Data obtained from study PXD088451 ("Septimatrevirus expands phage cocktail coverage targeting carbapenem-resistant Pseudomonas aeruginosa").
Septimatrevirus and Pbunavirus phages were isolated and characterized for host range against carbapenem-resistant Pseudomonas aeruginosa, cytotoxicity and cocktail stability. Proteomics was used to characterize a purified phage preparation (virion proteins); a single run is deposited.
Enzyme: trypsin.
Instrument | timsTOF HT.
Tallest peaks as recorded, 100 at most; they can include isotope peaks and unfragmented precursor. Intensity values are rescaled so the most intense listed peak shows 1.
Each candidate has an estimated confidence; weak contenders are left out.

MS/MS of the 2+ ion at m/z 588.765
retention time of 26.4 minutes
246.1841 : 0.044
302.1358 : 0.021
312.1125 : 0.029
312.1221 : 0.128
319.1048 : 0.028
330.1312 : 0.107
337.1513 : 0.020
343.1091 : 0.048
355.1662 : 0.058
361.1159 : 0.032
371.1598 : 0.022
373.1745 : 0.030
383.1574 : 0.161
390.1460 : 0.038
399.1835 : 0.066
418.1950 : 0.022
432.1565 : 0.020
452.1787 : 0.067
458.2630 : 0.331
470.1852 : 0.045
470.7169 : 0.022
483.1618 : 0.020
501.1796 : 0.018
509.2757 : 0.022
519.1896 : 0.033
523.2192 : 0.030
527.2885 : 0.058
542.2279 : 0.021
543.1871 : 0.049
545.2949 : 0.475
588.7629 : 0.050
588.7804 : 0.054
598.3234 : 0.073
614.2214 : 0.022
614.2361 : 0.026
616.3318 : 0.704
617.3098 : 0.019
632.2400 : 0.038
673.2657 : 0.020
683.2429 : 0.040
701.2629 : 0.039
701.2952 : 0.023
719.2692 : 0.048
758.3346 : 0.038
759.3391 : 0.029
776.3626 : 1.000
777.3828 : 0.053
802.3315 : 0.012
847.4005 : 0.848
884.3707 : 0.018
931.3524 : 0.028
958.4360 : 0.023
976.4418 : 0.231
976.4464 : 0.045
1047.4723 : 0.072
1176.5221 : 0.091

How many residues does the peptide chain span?
Its length is 11 residues.

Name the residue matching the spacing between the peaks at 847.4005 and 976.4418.
Here the gap is 129.0413, a match for glutamate (E) with its residue mass of 129.0426.

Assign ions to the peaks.
y2: 246.1841
y4: 458.2630
y5: 545.2949
y6: 616.3318
y7: 776.3626
y8: 847.4005
y9: 976.4418
y10: 1047.4723
b3: 330.1312
b6: 632.2400
b7: 719.2692
b9: 931.3524
y5-H2O: 527.2885
y6-H2O: 598.3234
y9-H2O: 958.4360
b3-H2O: 312.1221
b4-H2O: 383.1574
b5-H2O: 543.1871
b6-H2O: 614.2214
b7-H2O: 701.2629
a3: 302.1358
precursor^2+: 588.7629
precursor: 1176.5221
internal EAC(+57.02)-H2O: 343.1091
internal EAC(+57.02): 361.1159
internal ASPD: 371.1598
internal AC(+57.02)AS: 390.1460
internal AEAC(+57.02): 432.1565

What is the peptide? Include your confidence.
- EAEAC(+57.02)ASPDVK | secure, 99%